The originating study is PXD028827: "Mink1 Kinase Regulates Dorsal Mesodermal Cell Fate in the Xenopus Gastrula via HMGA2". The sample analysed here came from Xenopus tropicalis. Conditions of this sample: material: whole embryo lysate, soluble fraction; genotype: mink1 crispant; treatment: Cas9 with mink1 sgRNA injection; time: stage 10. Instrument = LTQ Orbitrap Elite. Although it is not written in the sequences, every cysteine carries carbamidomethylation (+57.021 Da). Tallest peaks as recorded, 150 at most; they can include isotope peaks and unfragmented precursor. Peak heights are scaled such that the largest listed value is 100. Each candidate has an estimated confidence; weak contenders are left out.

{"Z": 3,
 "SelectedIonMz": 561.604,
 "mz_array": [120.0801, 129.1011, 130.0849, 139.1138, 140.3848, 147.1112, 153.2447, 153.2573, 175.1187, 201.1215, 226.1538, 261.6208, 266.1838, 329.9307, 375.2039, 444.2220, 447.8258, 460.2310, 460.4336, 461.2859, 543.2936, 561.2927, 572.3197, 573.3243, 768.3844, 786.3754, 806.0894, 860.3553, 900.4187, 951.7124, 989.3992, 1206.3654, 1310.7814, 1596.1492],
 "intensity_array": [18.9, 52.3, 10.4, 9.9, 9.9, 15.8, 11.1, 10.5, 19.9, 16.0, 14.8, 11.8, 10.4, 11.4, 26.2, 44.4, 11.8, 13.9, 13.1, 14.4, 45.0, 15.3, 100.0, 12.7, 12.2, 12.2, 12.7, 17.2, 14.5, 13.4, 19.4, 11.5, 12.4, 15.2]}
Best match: KPFAQLNENVS(+79.97)PMK
Certainty: very strong
PTMs: phosphorylation on S11
What each peak is: 120.0801: Imm-F | 129.1011: y(1)-18 | 130.0849: y(1)-17 | 147.1112: y(1) | 226.1538: b(2) | 375.2039: y(3) | 444.2220: y(4)-98 | 543.2936: y(5)-98 | 572.3197: b(5) | 573.3243: b(5) isotope | 786.3754: y(7)-98 | 900.4187: y(8)-98